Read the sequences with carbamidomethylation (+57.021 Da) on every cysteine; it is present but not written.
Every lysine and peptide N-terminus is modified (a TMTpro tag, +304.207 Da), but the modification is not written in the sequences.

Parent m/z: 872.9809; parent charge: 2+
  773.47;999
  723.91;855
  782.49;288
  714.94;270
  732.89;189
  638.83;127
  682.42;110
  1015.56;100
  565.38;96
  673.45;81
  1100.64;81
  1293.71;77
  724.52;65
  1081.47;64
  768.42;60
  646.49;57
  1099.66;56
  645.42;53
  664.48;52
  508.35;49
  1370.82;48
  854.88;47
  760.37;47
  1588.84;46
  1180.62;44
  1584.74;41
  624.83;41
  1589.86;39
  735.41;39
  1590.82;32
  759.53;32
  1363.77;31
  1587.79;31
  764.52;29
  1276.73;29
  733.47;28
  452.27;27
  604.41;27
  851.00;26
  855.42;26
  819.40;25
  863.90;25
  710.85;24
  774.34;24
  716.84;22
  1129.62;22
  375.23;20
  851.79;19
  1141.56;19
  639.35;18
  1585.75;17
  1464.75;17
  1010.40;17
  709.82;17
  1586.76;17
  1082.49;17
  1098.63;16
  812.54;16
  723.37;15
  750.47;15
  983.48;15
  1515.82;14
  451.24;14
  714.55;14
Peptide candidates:
1) FLVAFTQSGDTVR 90%
Chemical formula: C73[13C]7H126N18[15N]2O23
Precursor error: -0.4 ppm
Measured neutral mass: 1743.947 Da
Order not fixed by the main ion series: F5-D10, T11-R13
Fragment ions: 375.23 is y3, 452.27 is b1, 565.38 is b2, 638.83 is y12-H2O++ or y12-NH3++, 646.49 is b3-H2O, 664.48 is b3, 735.41 is b4, 863.90 is prec-H2O++, 1081.47 is y10, 1082.49 is y10 iso1, 1276.73 is y12-NH3, 1293.71 is y12, 1370.82 is b10

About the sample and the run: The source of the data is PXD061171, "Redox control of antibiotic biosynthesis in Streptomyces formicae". Sample from Streptomyces formicae. Experimental condition: material: whole-cell biomass; medium: SFM agar; time: 5 days growth. Cleaved with trypsin. How were the spectra acquired? On Orbitrap Eclipse, using CID. Fragment masses are of low resolution, good to about 0.5 m/z.